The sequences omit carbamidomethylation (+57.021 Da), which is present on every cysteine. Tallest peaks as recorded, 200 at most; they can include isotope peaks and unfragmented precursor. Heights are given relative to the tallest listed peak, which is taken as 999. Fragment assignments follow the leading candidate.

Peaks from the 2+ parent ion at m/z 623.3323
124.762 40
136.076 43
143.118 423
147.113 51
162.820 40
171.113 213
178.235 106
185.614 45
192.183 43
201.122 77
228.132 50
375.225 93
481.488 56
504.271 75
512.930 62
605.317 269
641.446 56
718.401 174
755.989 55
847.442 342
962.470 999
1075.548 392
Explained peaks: 962.470 is y8, 143.118 is a2, 1075.548 is y9, 847.442 is y7, 605.317 is y5, 171.113 is b2, 718.401 is y6, 375.225 is y3, 504.271 is y4, 147.113 is y1
Candidate peptides:
1. GLIDEITELDK: 0.99
Modifications: none
Bond coverage: 8 of 10
Observed mass: 1244.650 Da

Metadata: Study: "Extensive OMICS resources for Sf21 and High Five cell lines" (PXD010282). Species in the dataset: Spodoptera frugiperda and Trichoplusia ni. Conditions of this sample: strain: High Five; material: cells; extract: tryptic peptides, high pH reversed-phase prefractionated; method: MaxQuant Andromeda peak list, HCD FTMS. The digest was prepared with trypsin. Where isotope peaks gave a fragment's charge, it was converted to its singly charged m/z.